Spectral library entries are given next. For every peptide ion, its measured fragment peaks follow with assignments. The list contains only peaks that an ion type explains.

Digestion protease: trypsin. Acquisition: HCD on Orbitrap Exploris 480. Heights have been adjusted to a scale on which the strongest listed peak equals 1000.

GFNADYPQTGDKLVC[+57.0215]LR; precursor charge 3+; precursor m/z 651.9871
<peaks>
* 120.081 (886) = immonium F
* 136.076 (389) = immonium Y
* 158.092 (293) = y1-NH3
* 175.120 (377) = y1
* 177.102 (1000) = a2
* 205.098 (323) = b2
* 301.114 (147) = int(NAD)
* 319.140 (191) = b3
* 643.846 (949) = y11++
* 725.378 (444) = y12++
* 782.890 (339) = y13++
* 875.437 (219) = y15++
* 960.532 (134) = y8
* 1061.566 (243) = y9
* 1286.688 (202) = y11
</peaks>
Confidence: 99%

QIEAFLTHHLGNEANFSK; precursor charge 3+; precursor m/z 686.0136
<peaks>
* 101.071 (92) = a1
* 102.055 (134) = immonium E
* 110.071 (174) = immonium H
* 120.081 (430) = immonium F
* 129.102 (126) = y1-H2O
* 147.113 (101) = y1
* 214.154 (295) = a2
* 225.122 (97) = b2-NH3
* 234.144 (94) = y2
* 242.150 (103) = b2
* 354.166 (137) = b3-NH3
* 425.202 (106) = b4-NH3
* 677.323 (226) = y6-H2O
* 677.830 (313) = y12++
* 680.010 (112) = precursor-H2O+++
* 680.341 (204) = precursor-NH3+++
* 734.368 (143) = y13++
* 772.393 (1000) = b14-H2O++
* 807.902 (155) = y14++
* 843.416 (179) = y15++
* 866.399 (166) = y8
* 907.946 (267) = y16++
* 1116.537 (125) = y10
</peaks>
Confidence: 99%